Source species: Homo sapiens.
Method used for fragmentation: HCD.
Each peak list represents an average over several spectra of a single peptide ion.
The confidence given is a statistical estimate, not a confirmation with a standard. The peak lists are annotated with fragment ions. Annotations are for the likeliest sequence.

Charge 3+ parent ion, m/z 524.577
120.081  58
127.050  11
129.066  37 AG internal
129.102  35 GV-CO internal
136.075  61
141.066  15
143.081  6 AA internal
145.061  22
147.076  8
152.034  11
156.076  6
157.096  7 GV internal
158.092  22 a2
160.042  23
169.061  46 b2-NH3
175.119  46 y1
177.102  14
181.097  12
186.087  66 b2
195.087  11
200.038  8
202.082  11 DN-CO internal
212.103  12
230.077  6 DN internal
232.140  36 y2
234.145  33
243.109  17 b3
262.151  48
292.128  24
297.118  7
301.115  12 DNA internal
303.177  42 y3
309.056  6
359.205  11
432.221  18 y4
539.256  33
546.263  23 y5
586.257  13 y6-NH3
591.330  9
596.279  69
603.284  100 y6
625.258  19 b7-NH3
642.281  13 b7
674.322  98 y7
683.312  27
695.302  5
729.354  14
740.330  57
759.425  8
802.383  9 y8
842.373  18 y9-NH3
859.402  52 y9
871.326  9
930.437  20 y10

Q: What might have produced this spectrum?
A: GQGVDNAAGQAGNEAGR (0.99)

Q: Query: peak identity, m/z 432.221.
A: m/z 432.221 corresponds to y4, i.e. the last 4 residues (EAGR), charge 1+.